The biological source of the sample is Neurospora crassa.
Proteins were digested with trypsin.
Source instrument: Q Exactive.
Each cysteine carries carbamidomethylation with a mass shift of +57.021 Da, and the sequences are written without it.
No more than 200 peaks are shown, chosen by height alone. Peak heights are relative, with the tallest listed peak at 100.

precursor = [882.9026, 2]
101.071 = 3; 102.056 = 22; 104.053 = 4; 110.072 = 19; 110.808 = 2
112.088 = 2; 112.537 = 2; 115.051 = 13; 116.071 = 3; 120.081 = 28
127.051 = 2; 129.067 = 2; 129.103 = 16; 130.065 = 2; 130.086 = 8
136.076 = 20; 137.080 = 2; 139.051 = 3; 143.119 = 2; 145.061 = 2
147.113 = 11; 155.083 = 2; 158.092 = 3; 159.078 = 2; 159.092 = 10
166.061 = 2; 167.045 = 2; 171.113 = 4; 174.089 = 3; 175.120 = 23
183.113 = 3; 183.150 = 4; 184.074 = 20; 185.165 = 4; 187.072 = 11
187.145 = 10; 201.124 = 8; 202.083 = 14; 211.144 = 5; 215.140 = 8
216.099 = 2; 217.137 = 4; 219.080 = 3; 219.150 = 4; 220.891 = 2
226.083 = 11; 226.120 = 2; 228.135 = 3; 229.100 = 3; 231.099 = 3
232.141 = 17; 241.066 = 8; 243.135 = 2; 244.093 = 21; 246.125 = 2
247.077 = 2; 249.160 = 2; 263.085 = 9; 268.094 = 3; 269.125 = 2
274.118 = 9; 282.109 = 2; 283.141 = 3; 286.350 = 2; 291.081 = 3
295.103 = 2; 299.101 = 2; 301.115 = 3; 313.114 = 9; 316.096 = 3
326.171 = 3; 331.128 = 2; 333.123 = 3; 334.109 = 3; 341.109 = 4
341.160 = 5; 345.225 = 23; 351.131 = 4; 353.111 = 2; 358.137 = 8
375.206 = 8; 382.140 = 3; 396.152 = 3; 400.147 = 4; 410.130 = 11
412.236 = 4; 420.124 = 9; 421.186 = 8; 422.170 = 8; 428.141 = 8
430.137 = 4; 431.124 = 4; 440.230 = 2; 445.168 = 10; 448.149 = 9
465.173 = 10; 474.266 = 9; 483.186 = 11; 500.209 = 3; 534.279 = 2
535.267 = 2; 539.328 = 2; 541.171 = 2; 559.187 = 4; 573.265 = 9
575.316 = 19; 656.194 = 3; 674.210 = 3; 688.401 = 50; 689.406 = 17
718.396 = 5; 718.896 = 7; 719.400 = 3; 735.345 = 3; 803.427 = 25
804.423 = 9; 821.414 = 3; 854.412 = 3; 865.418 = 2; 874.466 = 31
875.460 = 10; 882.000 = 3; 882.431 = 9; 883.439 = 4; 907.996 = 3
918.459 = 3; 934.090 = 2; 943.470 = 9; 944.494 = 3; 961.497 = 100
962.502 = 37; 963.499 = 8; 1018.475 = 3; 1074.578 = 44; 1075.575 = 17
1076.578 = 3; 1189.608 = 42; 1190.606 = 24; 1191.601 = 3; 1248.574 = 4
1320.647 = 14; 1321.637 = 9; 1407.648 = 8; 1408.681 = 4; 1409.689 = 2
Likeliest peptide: GGENSMDISADLTELGR
Estimated confidence: high
Alternative assignments: none found
PTMs: none | Chemical formula: C70H117N21O30S | Theoretical neutral mass: 1763.7996 Da | Cleavages seen: 15 of 16 | From protein: IdgA domain-containing protein (NCU03020, Q7SGZ6) | Protein's organism: Neurospora crassa | Precursor neutral mass: 1763.791 Da | Order taken from the database: none
Annotated peaks: 102.06 imm(E), 104.05 imm(M), 112.09 imm(R-NH3), 115.05 b2, 143.12 internal LG-CO, 158.09 y1-NH3, 159.08 internal SA, 171.11 internal LG, 174.09 internal NS-CO, 175.12 y1, 183.11 internal IS-H2O, 184.07 internal NS-H2O, 187.07 internal GE, 187.15 internal LT-CO, 201.12 internal IS, 202.08 internal NS, 215.14 internal LT, 216.10 a3, 219.08 internal SM, 226.08 b3-H2O, 231.10 internal TE, 232.14 y2, 243.14 internal EL, 244.09 b3, 247.08 internal MD, 301.12 internal GEN, 313.11 internal ENS-H2O, 316.10 internal SMD-H2O, 331.13 internal ENS, 333.12 internal NSM, 334.11 internal SMD, 341.11 b4-NH3, 345.23 y3, 358.14 b4, 428.14 b5-NH3, 445.17 b5, 448.15 internal NSMD, 474.27 y4, 559.19 b6-NH3, 575.32 y5, 674.21 b7-NH3, 688.40 y6, 689.41 y6 isotope, 803.43 y7, 804.42 y7 isotope, 874.47 y8, 961.50 y9, 962.50 y9 isotope, 963.50 y9 2nd isotope, 1074.58 y10, 1075.58 y10 isotope, 1076.58 y10 2nd isotope, 1189.61 y11, 1190.61 y11 isotope, 1191.60 y11 2nd isotope, 1320.65 y12